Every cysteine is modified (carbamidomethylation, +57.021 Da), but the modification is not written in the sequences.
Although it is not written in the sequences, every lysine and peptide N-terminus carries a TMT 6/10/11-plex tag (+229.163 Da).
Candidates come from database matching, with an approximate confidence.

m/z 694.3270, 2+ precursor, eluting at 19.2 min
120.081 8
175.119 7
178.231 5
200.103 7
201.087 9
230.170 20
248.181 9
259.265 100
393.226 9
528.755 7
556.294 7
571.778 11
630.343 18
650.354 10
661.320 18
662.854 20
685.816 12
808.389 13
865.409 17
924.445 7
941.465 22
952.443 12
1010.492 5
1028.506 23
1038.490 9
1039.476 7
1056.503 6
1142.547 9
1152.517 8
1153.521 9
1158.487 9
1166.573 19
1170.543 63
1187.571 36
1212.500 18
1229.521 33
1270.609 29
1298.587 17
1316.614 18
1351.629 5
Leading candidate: M[Dioxidation]REFGSSNQA
Chance of being right: 35%
Observed mass: 1386.639 Da
Annotation:
m/z 120.081: Imm-F
m/z 200.103: y2-18
m/z 201.087: y2-17
m/z 230.170: cleaved tag
m/z 528.755: b7^2
m/z 650.354: a3
m/z 661.320: b3-17
m/z 685.816: parent-17^2
m/z 808.389: b4-17
m/z 865.409: b5-17
m/z 952.443: b6-17
m/z 1028.506: a7
m/z 1038.490: b7-18
m/z 1039.476: b7-17
m/z 1056.503: b7
m/z 1142.547: a8
m/z 1152.517: b8-18
m/z 1153.521: b8-17
m/z 1170.543: b8
m/z 1270.609: a9
m/z 1298.587: b9

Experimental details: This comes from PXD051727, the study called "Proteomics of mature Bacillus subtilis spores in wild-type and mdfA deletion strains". Biological source: Bacillus subtilis PY79. The sample: strain: PY79; material: mature spores; extract: high pH reversed-phase peptide fraction; fraction: 3. Peptides were generated by digestion with trypsin. Instrument of acquisition: Orbitrap Fusion.